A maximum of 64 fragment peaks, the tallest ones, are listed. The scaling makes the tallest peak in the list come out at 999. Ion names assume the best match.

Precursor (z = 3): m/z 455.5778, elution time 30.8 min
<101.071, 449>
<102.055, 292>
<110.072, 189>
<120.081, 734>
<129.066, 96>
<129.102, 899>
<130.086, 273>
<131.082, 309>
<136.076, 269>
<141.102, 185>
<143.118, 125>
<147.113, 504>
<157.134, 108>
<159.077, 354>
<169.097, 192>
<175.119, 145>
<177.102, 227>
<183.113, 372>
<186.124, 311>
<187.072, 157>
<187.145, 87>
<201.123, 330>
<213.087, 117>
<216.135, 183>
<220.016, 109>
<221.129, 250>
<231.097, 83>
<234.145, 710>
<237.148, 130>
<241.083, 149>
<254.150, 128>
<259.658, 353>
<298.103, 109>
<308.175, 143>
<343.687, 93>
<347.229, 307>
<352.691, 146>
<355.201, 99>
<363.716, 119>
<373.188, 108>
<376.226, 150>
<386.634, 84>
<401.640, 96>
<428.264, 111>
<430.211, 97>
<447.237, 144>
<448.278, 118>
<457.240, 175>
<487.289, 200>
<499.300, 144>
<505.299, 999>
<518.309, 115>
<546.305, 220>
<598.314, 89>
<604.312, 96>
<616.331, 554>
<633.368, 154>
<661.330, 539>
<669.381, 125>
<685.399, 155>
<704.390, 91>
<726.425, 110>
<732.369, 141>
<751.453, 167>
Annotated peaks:
147.113	y1 +K
234.145	y2 +S
347.229	y3 +L
448.278	y4 +T
505.299	y5 +G
704.390	y7 +AQ
447.237	b4
546.305	b5 +V
661.330	b6 +D
732.369	b7 +A
129.102	y1-18
130.086	y1-17
216.135	y2-18
487.289	y5-18
616.331	y6-17
308.175	y6-18(2+)
373.188	b3-17
430.211	b4-17
518.309	a5
131.082	int. GT-28
159.077	int. GT
183.113	int. LS-18
186.124	int. KG
187.072	int. DA
201.123	int. LS
101.071	imm Q
120.081	imm F
Candidate sequences:
- (+57.02)-GFKGVDAQGTLSK (moderate, 70%)

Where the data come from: Origin (species): Homo sapiens. Recorded for this sample: material: medulla oblongata; clinical group: normal. The protease used was trypsin. Run on Q Exactive HF, fragmented with HCD.